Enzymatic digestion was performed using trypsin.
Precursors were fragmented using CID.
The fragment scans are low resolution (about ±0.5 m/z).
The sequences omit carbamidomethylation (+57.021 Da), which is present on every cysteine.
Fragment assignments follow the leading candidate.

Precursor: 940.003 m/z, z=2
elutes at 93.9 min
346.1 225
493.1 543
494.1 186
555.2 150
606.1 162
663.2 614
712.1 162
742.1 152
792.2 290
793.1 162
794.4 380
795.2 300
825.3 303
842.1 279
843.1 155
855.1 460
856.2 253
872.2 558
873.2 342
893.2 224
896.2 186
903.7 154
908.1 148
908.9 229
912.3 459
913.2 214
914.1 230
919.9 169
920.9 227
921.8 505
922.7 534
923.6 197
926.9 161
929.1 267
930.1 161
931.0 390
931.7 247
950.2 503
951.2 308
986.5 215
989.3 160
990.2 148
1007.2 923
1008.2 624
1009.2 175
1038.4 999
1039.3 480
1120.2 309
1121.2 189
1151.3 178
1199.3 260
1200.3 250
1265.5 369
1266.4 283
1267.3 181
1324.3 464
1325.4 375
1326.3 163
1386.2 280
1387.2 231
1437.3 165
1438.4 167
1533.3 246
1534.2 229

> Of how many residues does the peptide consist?
18 residues long.

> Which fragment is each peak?
y3 346.1
y4 493.1
y5 606.1
y6 663.2
y7 792.2
y8 893.2
y9 950.2
y10 1007.2
y11 1120.2
y13 1324.3
y16^2 825.3
b5 555.2
b8 872.2
b9 929.1
b10 986.5
y10-H2O 989.3
b7-NH3 742.1
b8-NH3 855.1
b12-NH3 1199.3
precursor-H2O^2 931.0
y4 13C 494.1
y7 13C 793.1
b8-NH3 13C 856.2
b8 13C 873.2
b9 13C 930.1
y9 13C 951.2
y10 13C 1008.2
y11 13C 1121.2
y13 13C 1325.4

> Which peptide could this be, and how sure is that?
- DNVLLGFLGGTEGLFAQK (99%)